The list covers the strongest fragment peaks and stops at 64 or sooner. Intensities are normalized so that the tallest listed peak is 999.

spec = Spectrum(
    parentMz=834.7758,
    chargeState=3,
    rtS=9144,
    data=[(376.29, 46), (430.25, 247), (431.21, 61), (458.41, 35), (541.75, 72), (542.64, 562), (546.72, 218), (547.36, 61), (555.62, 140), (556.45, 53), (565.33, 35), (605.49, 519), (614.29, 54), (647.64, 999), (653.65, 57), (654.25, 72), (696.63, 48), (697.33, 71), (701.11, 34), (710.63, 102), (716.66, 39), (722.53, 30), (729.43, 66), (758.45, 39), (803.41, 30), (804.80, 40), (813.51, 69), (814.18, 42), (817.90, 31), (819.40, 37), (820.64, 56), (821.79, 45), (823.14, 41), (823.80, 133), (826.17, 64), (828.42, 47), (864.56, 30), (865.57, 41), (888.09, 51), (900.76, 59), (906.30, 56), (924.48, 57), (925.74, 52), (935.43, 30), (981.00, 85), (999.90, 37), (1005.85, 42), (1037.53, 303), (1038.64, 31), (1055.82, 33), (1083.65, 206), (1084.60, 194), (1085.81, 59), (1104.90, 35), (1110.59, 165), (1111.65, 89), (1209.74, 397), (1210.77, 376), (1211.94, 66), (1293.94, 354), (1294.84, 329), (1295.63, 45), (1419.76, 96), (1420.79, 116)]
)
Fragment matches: 430.25 (y4+), 729.43 (y7+ +DAL), 1083.65 (y11+), 542.64 (y11++), 1293.94 (y13+ +PI), 647.64 (y13++), 458.41 (b2+ +[TMT6plex]-DI), 722.53 (b4+ +YT), 924.48 (b6+ +DS), 1110.59 (b7+ +W), 1209.74 (b8+ +V), 605.49 (b8++), 1419.76 (b10+ +PI), 710.63 (b10++), 1037.53 (b17++), 819.40 (b5-H2O+), 431.21 (y4+ 13C), 1111.65 (b7+ 13C), 1210.77 (b8+ 13C), 1294.84 (y13+ 13C)
Proposed peptide: [TMT6plex]-DIYTDSWVPIPSAVDALPSAR
Confidence in the match: 0.99
PTMs: a TMT 6/10/11-plex tag on the N-terminus | Precursor error: +2.0 ppm | Matched intensity: 65% | Cleavages seen: 8 of 20 | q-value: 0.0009 | Species: Paratrimastix pyriformis | Residues the ladder does not order: D1-I2, Y3-T4, D5-S6, P9-I10, P11-V14, D15-L17, P18-R21

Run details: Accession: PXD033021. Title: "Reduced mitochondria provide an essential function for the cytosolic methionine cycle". Organism(s): Paratrimastix pyriformis. Experimental condition: material: cells; tmt channels: differential centrifugation subcellular fractions (LOPIT). Protein cleavage by trypsin. The instrument in this experiment was Orbitrap Fusion; ions were fragmented by CID. Low-resolution MS/MS; allow 0.5 m/z on fragment masses.